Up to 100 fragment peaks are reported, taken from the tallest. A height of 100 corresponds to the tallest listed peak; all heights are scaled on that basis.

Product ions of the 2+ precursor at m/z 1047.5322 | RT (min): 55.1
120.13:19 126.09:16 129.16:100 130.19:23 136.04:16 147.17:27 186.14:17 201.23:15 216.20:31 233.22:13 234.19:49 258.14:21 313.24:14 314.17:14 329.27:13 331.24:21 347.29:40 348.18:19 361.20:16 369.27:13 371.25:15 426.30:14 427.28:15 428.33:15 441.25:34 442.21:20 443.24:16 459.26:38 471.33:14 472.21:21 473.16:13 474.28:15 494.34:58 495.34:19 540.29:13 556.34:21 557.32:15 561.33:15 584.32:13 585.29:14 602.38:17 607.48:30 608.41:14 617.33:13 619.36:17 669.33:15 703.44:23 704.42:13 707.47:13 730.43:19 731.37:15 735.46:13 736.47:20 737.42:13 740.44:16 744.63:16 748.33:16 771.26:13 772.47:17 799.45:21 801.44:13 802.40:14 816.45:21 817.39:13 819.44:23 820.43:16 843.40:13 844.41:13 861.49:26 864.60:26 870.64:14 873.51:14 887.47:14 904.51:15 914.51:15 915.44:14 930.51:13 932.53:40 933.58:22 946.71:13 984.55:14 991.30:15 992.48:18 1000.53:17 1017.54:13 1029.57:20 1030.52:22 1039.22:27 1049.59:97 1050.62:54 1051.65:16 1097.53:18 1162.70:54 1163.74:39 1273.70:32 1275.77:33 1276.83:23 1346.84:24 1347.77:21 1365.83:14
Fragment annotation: 147.17 (y1), 234.19 (y2), 347.29 (y3), 494.34 (y4), 607.48 (y5), 736.47 (y6), 864.60 (y7), 992.48 (y8), 1049.59 (y9), 1162.70 (y10), 1275.77 (y11), 1346.84 (y12), 946.71 (y16++), 331.24 (b3), 459.26 (b4), 619.36 (b5), 748.33 (b6), 819.44 (b7), 932.53 (b8), 129.16 (y1-H2O), 216.20 (y2-H2O), 329.27 (y3-H2O), 313.24 (b3-H2O), 314.17 (b3-NH3), 441.25 (b4-H2O), 730.43 (b6-H2O), 802.40 (b7-NH3), 914.51 (b8-H2O), 904.51 (a8), 120.13 (F immonium), 495.34 (y4 13C), 608.41 (y5 13C), 820.43 (b7 13C), 933.58 (b8 13C), 1050.62 (y9 13C), 1163.74 (y10 13C), 1276.83 (y11 13C), 1347.77 (y12 13C)
Potential peptides:
#1 DSKQC(+57.02)EALLGQQELFLSK (confident, 99%)
Molecular formula: C90H148N24O31S | Matched intensity: 53% | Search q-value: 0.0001 | Measured neutral mass: 2093.050 Da | Order taken from the database: D1-S2

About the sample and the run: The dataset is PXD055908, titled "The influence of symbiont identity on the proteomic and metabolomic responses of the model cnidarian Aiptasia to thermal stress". The biological material was derived from Exaiptasia diaphana. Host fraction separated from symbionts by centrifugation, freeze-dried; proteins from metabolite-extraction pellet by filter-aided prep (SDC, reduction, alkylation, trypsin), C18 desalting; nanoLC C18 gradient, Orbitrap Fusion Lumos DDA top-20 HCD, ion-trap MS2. Recorded for this sample: material: host tissue fraction (symbionts removed). The peptides result from digestion with trypsin. Instrument: Orbitrap Fusion Lumos; fragmentation: HCD. Fragments were measured at unit resolution, so match them within 0.5 m/z.